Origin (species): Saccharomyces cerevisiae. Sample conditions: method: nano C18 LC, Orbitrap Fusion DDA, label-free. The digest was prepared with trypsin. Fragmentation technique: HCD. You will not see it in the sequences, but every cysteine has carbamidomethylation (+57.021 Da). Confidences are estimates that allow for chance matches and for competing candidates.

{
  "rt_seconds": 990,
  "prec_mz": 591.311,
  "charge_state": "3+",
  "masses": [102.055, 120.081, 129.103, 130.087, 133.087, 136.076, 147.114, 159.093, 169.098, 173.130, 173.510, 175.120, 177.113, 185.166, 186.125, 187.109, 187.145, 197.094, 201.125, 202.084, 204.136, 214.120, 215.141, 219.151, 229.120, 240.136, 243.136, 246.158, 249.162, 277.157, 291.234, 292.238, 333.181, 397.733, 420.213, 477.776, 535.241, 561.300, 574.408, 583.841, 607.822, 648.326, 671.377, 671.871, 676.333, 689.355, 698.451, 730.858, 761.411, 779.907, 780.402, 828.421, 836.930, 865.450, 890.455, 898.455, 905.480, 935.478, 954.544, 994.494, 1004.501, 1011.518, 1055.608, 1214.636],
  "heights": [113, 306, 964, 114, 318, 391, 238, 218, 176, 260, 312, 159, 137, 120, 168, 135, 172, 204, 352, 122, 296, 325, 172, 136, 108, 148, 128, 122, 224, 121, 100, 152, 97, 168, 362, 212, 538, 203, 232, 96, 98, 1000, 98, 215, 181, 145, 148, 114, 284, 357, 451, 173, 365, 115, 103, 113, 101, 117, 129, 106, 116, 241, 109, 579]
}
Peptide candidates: {"VNSEKPINEILDSEGK": "99%"}
Modifications: none; Theoretical neutral mass: 1770.9000 Da; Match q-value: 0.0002; From protein: Twinfilin-1 (TWF1, P53250); Observed mass: 1770.911 Da; Residues the ladder does not order: S3-E4, P6-I7
Ion assignments:
| m/z | ion |
|---|---|
| 147.114 | y1 |
| 204.136 | y2 |
| 333.181 | y3 |
| 420.213 | y4 |
| 535.241 | y5 |
| 648.326 | y6 |
| 761.411 | y7 |
| 890.455 | y8 |
| 1004.501 | y9 |
| 1214.636 | y11 |
| 607.822 | y11^2 |
| 671.871 | y12^2 |
| 779.907 | y14^2 |
| 836.930 | y15^2 |
| 214.120 | b2 |
| 1011.518 | b9 |
| 129.103 | y1-18 |
| 130.087 | y1-17 |
| 187.109 | y2-17 |
| 828.421 | y15-17^2 |
| 197.094 | b2-17 |
| 865.450 | b8-17 |
| 994.494 | b9-17 |
| 186.125 | a2 |
| 201.125 | internal-LD-28 |
| 202.084 | internal-NS |
| 215.141 | internal-EI-28 |
| 229.120 | internal-LD |
| 243.136 | internal-EI |
| 102.055 | imm. E |